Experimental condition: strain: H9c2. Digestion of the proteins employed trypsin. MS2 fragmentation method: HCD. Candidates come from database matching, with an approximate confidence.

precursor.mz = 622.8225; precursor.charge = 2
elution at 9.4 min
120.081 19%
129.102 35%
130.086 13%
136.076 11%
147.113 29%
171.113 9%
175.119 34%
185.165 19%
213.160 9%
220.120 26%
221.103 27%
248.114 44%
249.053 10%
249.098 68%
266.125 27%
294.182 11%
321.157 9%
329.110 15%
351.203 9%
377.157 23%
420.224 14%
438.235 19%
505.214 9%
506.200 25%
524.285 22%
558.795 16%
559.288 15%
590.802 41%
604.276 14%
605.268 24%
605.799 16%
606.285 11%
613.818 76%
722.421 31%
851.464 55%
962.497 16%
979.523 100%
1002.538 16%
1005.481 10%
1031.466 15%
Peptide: QHQEVVSVYR 0.99
Modifications: none; Formula: C54H85N17O17; Calculated monoisotopic mass: 1243.6309 Da; Precursor error: -0.4 ppm; Residues whose order the peaks leave open: S7-Y9
Fragment annotation:
175.12 y1
524.29 y4
722.42 y6
851.46 y7
979.52 y8
558.80 y9^2+
266.13 b2
321.16 y2-NH3
420.22 y3-NH3
962.50 y8-NH3
248.11 b2-H2O
249.10 b2-NH3
377.16 b3-NH3
505.21 b4-H2O
506.20 b4-NH3
605.27 b5-NH3
613.82 parent-H2O^2+
136.08 Imm-Y